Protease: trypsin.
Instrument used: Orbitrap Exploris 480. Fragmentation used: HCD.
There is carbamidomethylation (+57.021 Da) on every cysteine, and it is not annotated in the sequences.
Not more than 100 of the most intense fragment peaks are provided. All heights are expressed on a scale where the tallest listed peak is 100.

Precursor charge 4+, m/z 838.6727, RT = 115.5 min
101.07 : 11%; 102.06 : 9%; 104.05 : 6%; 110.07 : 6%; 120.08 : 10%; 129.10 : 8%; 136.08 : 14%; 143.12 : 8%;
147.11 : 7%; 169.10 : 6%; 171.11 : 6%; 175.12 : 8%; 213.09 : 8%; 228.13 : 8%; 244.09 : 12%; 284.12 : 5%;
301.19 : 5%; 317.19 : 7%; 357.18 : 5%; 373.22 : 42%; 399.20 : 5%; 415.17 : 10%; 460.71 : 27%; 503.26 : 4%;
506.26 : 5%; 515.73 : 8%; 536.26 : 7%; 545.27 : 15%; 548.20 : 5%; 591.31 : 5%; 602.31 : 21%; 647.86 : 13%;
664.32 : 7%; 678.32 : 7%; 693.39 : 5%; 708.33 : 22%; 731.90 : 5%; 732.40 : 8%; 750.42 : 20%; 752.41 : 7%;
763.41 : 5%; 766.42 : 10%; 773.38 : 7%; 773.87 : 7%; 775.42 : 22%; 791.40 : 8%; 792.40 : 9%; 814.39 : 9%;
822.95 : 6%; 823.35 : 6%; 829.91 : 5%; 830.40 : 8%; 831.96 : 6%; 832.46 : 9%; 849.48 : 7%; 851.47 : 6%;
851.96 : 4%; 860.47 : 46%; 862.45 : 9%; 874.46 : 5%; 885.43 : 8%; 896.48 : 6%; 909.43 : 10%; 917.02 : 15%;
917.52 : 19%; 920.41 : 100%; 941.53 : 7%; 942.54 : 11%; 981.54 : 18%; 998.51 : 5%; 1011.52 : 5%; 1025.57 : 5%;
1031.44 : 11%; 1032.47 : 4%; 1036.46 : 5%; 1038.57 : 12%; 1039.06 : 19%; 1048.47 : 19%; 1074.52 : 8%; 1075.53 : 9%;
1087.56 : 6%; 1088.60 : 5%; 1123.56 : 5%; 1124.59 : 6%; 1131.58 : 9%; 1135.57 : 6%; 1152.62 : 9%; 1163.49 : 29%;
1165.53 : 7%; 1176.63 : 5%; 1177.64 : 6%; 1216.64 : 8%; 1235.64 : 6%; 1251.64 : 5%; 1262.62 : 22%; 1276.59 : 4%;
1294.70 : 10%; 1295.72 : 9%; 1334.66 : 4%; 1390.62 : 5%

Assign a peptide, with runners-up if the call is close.
MPAVHGAPIHIGLPASIGIENLDQPDYGDPTR, probability 99%

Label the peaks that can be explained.
imm(Q) 101.07
imm(E) 102.06
imm(M) 104.05
imm(H) 110.07
imm(Y) 136.08
AV-CO internal 143.12
PA internal 169.10
AV internal 171.11
y1 175.12
PD internal 213.09
NL internal 228.13
EN internal 244.09
IEN internal 357.18
y3 373.22
b4 399.20
y8 2+ 460.71
b10 2+ 506.26
y9-H2O 2+ 515.73
b5 536.26
y5 545.27
PDYGD internal 548.20
b12 2+ 591.31
b13 2+ 647.86
b7 664.32
y6 708.33
b15 2+ 731.90
b15 2+ iso1 732.40
b16-H2O 2+ 766.42
b16 2+ 775.42
b17-H2O 2+ 822.95
y7 823.35
b17 2+ 831.96
b17 2+ iso1 832.46
b18-H2O 2+ 851.47
b18 2+ 860.47
b9 874.46
b19 2+ 917.02
b19 2+ iso1 917.52
y8 920.41
b20 2+ 981.54
b10 1011.52
y9-NH3 1031.44
b21 2+ 1038.57
y9 1048.47
b11 1124.59
b23 2+ 1152.62
y10 1163.49
b24 2+ 1216.64
y11 1276.59
b13 1294.70
y12 1390.62

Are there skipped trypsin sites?
There are none.

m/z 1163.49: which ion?
It is y10 at m/z 1163.49: the last 10 residues (DQPDYGDPTR), charge 1+.